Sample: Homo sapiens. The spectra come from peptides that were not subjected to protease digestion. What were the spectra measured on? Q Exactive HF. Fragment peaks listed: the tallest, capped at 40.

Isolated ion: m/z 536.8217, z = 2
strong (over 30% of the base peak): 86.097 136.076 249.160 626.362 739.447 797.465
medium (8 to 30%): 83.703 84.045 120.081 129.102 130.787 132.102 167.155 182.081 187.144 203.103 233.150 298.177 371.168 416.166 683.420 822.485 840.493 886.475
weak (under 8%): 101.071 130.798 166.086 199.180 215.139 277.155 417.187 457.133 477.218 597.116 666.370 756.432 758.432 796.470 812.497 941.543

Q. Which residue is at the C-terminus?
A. Leucine or isoleucine, L/I.

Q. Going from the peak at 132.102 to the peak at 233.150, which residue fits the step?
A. The spacing comes out at 101.048. That corresponds to threonine (T), residue mass 101.048.

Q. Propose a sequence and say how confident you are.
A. ILRNEITTL
Est. probability: 99%

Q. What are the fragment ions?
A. 84.045 = E-H2O immonium, 86.097 = L/I immonium, 132.102 = y1, 199.180 = a2, 203.103 = int. TT, 215.139 = y2-H2O, 233.150 = y2, 626.362 = b5, 739.447 = b6, 812.497 = a7, 822.485 = b7-H2O, 840.493 = b7, 941.543 = b8